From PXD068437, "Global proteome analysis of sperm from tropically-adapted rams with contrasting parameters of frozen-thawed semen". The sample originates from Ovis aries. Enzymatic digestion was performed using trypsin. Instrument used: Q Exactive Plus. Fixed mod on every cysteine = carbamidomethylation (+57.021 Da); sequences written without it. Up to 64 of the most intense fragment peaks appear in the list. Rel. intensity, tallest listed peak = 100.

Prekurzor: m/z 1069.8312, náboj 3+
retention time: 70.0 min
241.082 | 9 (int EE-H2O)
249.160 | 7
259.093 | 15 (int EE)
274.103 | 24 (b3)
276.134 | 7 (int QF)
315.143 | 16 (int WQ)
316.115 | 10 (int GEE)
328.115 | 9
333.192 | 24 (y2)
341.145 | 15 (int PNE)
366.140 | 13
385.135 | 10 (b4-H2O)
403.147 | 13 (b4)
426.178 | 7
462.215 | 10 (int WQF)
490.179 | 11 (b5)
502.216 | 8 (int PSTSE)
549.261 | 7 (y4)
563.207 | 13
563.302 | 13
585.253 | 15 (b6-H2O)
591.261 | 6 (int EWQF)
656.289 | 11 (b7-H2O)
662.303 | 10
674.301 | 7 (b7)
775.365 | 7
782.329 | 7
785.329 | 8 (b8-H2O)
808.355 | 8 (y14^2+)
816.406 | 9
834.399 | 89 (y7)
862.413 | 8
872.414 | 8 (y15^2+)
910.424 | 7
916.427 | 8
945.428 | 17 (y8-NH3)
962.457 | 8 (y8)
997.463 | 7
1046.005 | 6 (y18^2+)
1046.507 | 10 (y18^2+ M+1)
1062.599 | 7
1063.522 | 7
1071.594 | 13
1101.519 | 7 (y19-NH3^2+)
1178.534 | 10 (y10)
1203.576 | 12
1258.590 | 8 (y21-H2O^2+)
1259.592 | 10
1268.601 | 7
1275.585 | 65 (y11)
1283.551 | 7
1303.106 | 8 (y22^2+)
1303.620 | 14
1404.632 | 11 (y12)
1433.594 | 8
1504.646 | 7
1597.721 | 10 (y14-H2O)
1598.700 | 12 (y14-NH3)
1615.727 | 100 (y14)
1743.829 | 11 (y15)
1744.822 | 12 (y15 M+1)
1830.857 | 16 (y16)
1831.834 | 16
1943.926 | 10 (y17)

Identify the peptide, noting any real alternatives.
SGEESLAEWQFLSKPNEPSEQPSTSEWK (confidence 99%)

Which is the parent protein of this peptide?
Lipase E, hormone sensitive type (LIPE, A0AC11D7M7), residues 180 to 207.